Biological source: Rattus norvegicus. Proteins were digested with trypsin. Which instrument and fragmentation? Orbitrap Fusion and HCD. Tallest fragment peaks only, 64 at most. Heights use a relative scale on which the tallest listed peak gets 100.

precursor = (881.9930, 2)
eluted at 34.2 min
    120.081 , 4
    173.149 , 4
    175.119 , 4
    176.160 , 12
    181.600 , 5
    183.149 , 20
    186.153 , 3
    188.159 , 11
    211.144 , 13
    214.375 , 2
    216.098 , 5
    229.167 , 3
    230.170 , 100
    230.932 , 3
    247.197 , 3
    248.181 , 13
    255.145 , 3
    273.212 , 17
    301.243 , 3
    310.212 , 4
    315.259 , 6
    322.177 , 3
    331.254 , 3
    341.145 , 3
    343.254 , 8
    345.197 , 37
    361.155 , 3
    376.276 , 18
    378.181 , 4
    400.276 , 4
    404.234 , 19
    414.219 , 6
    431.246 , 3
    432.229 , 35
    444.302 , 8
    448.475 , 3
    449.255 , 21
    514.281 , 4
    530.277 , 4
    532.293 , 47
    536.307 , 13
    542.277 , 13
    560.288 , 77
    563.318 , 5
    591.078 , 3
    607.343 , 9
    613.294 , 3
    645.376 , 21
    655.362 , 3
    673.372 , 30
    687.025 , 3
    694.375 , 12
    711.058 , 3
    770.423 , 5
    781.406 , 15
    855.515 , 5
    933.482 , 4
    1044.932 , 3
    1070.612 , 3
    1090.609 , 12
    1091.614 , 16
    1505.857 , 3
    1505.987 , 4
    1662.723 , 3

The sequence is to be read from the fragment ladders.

The precursor ion (m/z 881.9930, charge 2+) has a neutral mass of 1761.971 Da.

With water plus a proton (19.018) as the starting point, the y ladder from the C-terminus reads:
y1 376.276: +357.258 = K(+229.16)
y2 536.307: +160.031 = C(+57.02)
y3 607.343: +71.036 = A
y4 694.375: +87.032 = S
y5 781.406: +87.031 = S
y 1090.609: +309.203 = an unread stretch
Step from the final y ion to the whole peptide (MH+): 672.37 = an unread stretch

The b series goes from the N-terminus, and its starting value is a proton (1.007):
b1 345.197: +344.190 = D with the terminal +229.16
b2 432.229: +87.032 = S
b3 560.288: +128.059 = Q
b4 673.372: +113.084 = L/I
b5 770.423: +97.051 = P

Across the two ladders, b 770.423 to the complement of y 781.406: 212.16 = a gap, perhaps L/I + V

Putting the steps together: (tmt)-DSQLP{212.16}SSAC(cam)K(tmt). This is not a full sequence. Each L may be isoleucine.

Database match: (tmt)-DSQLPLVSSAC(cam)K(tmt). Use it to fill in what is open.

LV weighs 212.152, for the gap of 212.16.
The whole peptide comes to 1761.970 Da, against 1761.971 measured.

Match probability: 99%
Assigned peaks:
m/z 183.149: LP-CO internal
m/z 211.144: LP internal
m/z 216.098: SQ internal
m/z 230.170: whole tag
m/z 310.212: PLV internal
m/z 345.197: b1
m/z 376.276: y1
m/z 404.234: a2
m/z 414.219: b2-H2O
m/z 432.229: b2
m/z 532.293: a3
m/z 536.307: y2
m/z 542.277: b3-H2O
m/z 560.288: b3
m/z 607.343: y3
m/z 645.376: a4
m/z 655.362: b4-H2O
m/z 673.372: b4
m/z 694.375: y4
m/z 770.423: b5
m/z 781.406: y5
m/z 1090.609: y8